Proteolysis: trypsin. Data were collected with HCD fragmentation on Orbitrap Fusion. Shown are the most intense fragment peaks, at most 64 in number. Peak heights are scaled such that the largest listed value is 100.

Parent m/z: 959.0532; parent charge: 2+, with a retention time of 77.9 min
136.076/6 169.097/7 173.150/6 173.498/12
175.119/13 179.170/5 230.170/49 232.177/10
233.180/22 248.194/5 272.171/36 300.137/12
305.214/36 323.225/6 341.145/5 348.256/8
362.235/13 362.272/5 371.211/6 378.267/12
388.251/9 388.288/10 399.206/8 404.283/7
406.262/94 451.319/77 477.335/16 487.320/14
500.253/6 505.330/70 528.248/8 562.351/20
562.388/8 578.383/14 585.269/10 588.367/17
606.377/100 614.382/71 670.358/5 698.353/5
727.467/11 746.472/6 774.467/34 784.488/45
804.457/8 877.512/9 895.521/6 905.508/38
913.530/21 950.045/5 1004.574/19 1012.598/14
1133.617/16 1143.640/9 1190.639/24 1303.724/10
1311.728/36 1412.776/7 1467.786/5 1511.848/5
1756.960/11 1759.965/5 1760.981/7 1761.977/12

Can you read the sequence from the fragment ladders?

Neutral mass 1916.092 Da (precursor m/z 959.0532, 2+).

With water plus a proton (19.018) as the starting point, the y ladder from the C-terminus reads:
y1 451.319: +432.301 = K(+304.21)
y2 614.382: +163.063 = Y
y3 727.467: +113.085 = L/I
y4 784.488: +57.021 = G
y5 913.530: +129.042 = E
y6 1012.598: +99.068 = V
y7 1143.640: +131.042 = M
y9 1311.728: +168.088 = a mass that would fit A + P
y10 1412.776: +101.048 = T
y11 1511.848: +99.072 = V
Between the last y ion and the whole peptide (MH+): 405.25 = T with the terminal +304.21

b-ion ladder, read starting at the N-terminus, from a single proton (1.007):
b1 406.262: +405.255 = T with the terminal +304.21
b2 505.330: +99.068 = V
b3 606.377: +101.047 = T
b5 774.467: +168.090 = a mass that would fit A + P
b6 905.508: +131.041 = M
b7 1004.574: +99.066 = V
b8 1133.617: +129.043 = E
b9 1190.639: +57.022 = G
b10 1303.724: +113.085 = L/I
MH+ minus water minus the last b ion: 595.36 = a mass that would fit K(+304.21) + Y

That gives [TMTpro]-TVT[gap 168.090]MVEGLYK[TMTpro]; these steps do not settle the rest. Read L as L or I.

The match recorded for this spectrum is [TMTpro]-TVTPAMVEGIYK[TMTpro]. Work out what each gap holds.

168.090: PA, 168.090 by calculation
Calculated mass 1916.094 Da; observed 1916.092 Da.

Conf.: very high, 99%
Fragment assignments: 136.076 = Y immonium; 169.097 = internal PA; 300.137 = internal PAM; 305.214 = whole tag; 378.267 = a1; 399.206 = internal PAMV; 406.262 = b1; 451.319 = y1; 477.335 = a2; 487.320 = b2-H2O; 505.330 = b2; 528.248 = internal PAMVE; 578.383 = a3; 585.269 = internal PAMVEG; 588.367 = b3-H2O; 606.377 = b3; 614.382 = y2; 727.467 = y3; 746.472 = a5; 774.467 = b5; 784.488 = y4; 877.512 = a6; 895.521 = y5-H2O; 905.508 = b6; 913.530 = y5; 950.045 = precursor-H2O++; 1004.574 = b7; 1012.598 = y6; 1133.617 = b8; 1143.640 = y7; 1190.639 = b9; 1303.724 = b10; 1311.728 = y9; 1412.776 = y10; 1511.848 = y11